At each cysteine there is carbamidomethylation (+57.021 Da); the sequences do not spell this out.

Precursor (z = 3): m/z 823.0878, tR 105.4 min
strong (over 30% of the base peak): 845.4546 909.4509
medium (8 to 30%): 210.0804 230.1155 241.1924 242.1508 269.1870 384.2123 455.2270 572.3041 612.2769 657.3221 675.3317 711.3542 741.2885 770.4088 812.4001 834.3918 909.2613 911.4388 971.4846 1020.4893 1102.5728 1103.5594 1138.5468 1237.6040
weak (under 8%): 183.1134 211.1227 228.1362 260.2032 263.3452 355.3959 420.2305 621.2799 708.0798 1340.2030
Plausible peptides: {"[Acetyl]-LLDFGSLSNLQVTQPTVGM[Oxidation]NFK": "toss-up"}
Measured neutral mass: 2466.242 Da
Peak annotations:
241.1924 a2
242.1508 int LQ
269.1870 b2
384.2123 b3
455.2270 y8²⁺
612.2769 y5
657.3221 b6-H2O
675.3317 b6
711.3542 y6
770.4088 b7-H2O
812.4001 y7
845.4546 y8-CH4SO
909.4509 y8
971.4846 b9-H2O
1020.4893 y9-NH3
1102.5728 b10
1138.5468 y10
1237.6040 y11

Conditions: Sample organism: Mus musculus. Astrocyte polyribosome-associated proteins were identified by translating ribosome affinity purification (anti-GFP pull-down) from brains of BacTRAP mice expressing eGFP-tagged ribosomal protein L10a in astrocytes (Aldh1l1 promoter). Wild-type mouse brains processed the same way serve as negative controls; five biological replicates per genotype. Enzyme: trypsin. Spectra were recorded on Q Exactive HF using HCD fragmentation.